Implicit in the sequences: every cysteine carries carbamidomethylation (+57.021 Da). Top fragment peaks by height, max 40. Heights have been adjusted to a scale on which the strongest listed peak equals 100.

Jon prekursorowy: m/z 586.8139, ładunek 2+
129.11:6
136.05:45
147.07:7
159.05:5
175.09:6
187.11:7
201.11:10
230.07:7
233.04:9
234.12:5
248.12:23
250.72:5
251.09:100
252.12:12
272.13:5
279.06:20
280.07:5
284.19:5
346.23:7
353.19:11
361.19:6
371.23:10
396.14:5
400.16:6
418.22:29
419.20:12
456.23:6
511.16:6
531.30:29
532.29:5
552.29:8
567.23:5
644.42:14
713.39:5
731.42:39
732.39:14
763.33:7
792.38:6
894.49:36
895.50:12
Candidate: DYYSILGLTK - near certain, 99%
Chemical formula: C55H85N11O17 | Explained intensity: 73% | Species: Trichodesmium erythraeum
Fragment annotation:
251.09  a2
136.05  immonium Y
731.42  y7
894.49  y8
531.30  y5
418.22  y4
248.12  y2
279.06  b2
732.39  y7 isotope
644.42  y6
895.50  y8 isotope
230.07  y2-H2O
147.07  y1
511.16  b4-H2O
361.19  y3
129.11  y1-H2O
400.16  y4-H2O
532.29  y5 isotope
713.39  y7-H2O

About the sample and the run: The specimen is from Trichodesmium erythraeum IMS101. Sample conditions: strain: IMS101. Enzymatic digestion was performed using trypsin. Measurements were performed with Orbitrap Fusion as the instrument. The fragment scans are low resolution (about ±0.5 m/z).